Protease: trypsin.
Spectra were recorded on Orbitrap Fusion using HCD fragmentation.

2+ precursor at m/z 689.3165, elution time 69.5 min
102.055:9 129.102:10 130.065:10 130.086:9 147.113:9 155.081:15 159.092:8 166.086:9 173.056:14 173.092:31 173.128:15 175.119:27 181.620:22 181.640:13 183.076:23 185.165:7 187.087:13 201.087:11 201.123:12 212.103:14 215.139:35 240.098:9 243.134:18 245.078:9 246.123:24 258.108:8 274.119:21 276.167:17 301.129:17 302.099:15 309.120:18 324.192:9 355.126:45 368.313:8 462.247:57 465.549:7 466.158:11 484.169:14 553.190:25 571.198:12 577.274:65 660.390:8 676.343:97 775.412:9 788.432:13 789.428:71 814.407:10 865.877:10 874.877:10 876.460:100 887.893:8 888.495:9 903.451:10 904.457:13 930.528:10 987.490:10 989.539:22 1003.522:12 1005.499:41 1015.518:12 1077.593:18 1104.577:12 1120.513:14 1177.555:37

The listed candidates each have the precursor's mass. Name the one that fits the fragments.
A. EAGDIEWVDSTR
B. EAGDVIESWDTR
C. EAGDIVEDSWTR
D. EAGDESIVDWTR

Select D (EAGDESIVDWTR).

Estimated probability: 0.99
Peak annotations:
* 175.119 = y1
* 276.167 = y2
* 462.247 = y3
* 577.274 = y4
* 676.343 = y5
* 789.428 = y6
* 876.460 = y7
* 1005.499 = y8
* 1177.555 = y10
* 201.087 = b2
* 258.108 = b3
* 987.490 = y8-18
* 183.076 = b2-18
* 240.098 = b3-18
* 355.126 = b4-18
* 484.169 = b5-18
* 571.198 = b6-18
* 102.055 = a1
* 173.092 = a2
* 173.056 = internal-GD
* 173.128 = internal-SI-28
* 201.123 = internal-SI
* 245.078 = internal-DE
* 302.099 = internal-GDE
* 159.092 = immonium W